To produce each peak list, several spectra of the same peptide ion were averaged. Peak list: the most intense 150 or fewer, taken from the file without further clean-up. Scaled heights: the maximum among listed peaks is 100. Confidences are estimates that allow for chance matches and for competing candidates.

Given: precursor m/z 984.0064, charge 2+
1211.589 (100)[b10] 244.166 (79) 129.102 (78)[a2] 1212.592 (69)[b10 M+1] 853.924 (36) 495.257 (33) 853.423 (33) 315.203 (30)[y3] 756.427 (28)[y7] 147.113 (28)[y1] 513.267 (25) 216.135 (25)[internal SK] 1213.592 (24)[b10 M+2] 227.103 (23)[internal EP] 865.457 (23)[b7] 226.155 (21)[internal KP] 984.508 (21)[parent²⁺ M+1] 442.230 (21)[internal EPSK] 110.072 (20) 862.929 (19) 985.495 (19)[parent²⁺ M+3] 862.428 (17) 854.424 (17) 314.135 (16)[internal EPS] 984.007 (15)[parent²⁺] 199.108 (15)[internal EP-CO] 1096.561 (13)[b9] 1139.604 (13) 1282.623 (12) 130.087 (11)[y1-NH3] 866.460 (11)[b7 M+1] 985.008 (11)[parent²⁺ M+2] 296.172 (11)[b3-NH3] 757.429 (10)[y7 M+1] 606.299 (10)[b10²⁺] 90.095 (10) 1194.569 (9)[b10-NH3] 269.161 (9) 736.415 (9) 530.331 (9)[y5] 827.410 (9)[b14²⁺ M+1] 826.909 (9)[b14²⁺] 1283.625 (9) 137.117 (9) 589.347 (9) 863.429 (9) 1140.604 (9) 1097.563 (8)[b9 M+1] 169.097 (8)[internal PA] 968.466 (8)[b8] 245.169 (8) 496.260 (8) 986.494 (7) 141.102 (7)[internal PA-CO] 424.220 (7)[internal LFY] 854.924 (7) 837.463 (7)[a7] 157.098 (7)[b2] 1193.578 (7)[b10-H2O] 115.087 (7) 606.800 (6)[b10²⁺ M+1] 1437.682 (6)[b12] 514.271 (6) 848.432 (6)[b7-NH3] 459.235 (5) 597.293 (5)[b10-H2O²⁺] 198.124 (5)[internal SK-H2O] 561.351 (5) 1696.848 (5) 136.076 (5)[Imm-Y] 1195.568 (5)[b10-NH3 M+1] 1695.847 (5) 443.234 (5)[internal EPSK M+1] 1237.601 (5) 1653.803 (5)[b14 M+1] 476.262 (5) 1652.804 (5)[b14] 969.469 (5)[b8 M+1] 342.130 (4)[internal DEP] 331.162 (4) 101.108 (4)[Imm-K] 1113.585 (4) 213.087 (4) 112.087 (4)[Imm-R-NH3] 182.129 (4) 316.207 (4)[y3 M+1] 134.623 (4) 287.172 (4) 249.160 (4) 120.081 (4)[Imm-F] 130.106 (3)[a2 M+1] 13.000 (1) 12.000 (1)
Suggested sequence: VGRELFYCKDEPSKPAK [fair]; else VGRELFYCKDPESKPAK [speculative]; else VGRELFYCKDEPSKAPK [speculative]
These differ by one swap of neighbours.

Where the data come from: Sampled organism(s): Escherichia coli. How were the ions fragmented? By HCD.